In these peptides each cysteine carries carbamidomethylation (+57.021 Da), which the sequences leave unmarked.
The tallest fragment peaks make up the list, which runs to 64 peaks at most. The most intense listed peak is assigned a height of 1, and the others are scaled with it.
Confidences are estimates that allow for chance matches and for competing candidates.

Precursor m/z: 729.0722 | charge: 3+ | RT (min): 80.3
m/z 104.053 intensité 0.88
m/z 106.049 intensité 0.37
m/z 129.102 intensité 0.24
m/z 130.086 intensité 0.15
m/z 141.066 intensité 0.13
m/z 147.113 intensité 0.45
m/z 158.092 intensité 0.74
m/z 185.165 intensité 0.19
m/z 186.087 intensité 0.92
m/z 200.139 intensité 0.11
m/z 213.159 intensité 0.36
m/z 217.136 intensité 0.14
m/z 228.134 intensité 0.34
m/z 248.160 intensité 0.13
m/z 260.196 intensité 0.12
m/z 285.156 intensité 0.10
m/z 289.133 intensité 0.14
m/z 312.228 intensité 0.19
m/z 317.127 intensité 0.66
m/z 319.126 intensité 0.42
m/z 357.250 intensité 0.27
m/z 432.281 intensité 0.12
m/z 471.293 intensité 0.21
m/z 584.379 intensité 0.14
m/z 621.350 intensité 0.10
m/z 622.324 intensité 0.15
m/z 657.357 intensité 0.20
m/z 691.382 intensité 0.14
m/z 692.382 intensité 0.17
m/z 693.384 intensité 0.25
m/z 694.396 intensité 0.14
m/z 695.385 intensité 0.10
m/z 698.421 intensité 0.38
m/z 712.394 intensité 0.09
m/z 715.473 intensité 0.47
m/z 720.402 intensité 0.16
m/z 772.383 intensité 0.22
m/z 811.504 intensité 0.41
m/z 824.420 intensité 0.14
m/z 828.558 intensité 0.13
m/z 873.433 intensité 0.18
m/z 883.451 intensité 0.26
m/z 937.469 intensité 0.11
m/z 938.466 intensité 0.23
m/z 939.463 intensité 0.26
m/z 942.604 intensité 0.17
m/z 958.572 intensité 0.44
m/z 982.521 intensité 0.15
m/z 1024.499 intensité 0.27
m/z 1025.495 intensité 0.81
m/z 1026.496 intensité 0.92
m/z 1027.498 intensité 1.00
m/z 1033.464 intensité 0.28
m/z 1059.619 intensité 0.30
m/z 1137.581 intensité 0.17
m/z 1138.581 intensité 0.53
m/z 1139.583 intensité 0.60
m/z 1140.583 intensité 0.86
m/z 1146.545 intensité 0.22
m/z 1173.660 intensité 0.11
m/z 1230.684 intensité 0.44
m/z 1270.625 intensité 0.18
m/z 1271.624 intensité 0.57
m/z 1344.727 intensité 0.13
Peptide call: AASIKDAPEVNM[Oxidation]NLGLIALTK
Confidence: 0.90
Formula: C95H165N25O31S
Error: +5.7 ppm
Explained intensity: 18%
Cleavages seen: 10 of 20
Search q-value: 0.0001
Measured neutral mass: 2184.195 Da
Explained peaks: 104.053 is immonium M, 129.102 is y1-H2O, 130.086 is y1-NH3, 147.113 is y1, 248.160 is y2, 432.281 is y4, 471.293 is b5, 657.357 is b7, 715.473 is y7, 828.558 is y8, 883.451 is b9, 942.604 is y9, 982.521 is b10
Likely also present: INGNTFININPIK/2 at m/z 729.41, with 228.134 is b2, 260.196 is y2, 285.156 is b3, 357.250 is y3, 584.379 is y5, 698.421 is y6, 811.504 is y7, 958.572 is y8, 1059.619 is y9, 1173.660 is y10, 1230.684 is y11, 1344.727 is y12

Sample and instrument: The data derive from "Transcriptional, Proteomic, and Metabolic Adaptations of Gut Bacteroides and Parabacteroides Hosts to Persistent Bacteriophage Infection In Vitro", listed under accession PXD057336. Digestion: trypsin. MS/MS on Orbitrap Exploris 480, fragmentation by HCD.